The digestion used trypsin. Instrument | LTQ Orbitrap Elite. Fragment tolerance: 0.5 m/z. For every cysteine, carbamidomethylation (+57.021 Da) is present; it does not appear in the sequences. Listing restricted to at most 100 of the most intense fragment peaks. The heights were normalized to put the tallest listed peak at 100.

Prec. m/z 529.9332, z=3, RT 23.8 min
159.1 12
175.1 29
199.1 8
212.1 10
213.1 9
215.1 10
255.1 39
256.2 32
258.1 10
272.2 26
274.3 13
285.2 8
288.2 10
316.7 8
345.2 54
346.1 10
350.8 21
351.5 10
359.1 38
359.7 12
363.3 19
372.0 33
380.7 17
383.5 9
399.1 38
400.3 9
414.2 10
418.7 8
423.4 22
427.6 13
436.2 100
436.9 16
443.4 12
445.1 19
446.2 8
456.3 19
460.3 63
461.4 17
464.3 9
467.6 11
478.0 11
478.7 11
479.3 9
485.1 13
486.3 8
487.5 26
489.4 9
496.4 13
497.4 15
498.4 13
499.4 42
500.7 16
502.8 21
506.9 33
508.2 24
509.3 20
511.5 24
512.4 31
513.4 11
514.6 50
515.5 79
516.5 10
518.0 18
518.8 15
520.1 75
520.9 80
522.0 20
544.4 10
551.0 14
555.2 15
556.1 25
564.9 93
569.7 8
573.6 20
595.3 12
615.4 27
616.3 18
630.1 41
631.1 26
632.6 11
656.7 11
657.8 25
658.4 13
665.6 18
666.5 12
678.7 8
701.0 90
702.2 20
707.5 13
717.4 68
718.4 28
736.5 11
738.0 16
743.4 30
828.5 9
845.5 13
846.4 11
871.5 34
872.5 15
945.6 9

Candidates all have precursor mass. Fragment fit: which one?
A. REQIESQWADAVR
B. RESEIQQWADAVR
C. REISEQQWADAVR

It's C: REISEQQWADAVR.

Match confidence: 0.99
Peaks accounted for: y1 175.1; y2 274.3; y3 345.2; y4 460.3; y6 717.4; y6²⁺ 359.1; y7 845.5; y7²⁺ 423.4; y8²⁺ 487.5; y10²⁺ 595.3; b5 615.4; b6 743.4; b6²⁺ 372.0; b7 871.5; b7²⁺ 436.2; b9²⁺ 564.9; b12²⁺ or y12-H2O²⁺ 707.5; imm(W) 159.1; y4 M+1 461.4; y6 M+1 718.4; b7 M+1 872.5